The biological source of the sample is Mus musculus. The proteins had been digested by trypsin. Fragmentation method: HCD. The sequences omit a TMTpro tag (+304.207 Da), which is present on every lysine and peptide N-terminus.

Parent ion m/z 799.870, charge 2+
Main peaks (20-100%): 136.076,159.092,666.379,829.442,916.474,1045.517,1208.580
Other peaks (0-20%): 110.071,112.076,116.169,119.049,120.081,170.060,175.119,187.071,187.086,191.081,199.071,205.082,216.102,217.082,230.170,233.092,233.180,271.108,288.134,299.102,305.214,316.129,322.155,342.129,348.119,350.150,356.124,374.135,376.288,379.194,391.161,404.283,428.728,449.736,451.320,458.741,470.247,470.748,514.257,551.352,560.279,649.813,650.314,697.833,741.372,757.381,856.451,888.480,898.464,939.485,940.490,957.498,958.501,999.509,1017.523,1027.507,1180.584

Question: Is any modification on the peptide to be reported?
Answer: No, none.

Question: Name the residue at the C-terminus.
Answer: That is glycine (G).

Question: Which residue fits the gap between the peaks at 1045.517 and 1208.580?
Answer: Taking the difference yields 163.063, in agreement with tyrosine (Y), residue mass 163.063.

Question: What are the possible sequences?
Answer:
* VFDYSEYWEG: 99%

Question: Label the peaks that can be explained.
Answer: 205.082 -> y2; 391.161 -> y3; 404.283 -> b1; 551.352 -> b2; 666.379 -> b3; 829.442 -> b4; 916.474 -> b5; 1045.517 -> b6; 1208.580 -> b7; 187.071 -> y2-H2O; 898.464 -> b5-H2O; 1027.507 -> b6-H2O; 376.288 -> a1; 888.480 -> a5; 1017.523 -> a6; 1180.584 -> a7; 199.071 -> int SE-H2O; 217.082 -> int SE; 288.134 -> int WE-CO; 316.129 -> int WE; 322.155 -> int YW-CO; 350.150 -> int YW; 120.081 -> F immonium; 136.076 -> Y immonium; 159.092 -> W immonium; 305.214 -> tag ion

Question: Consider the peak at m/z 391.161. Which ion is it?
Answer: The ion observed at m/z 391.161 is y3. It represents the last 3 residues (WEG), charge 1+.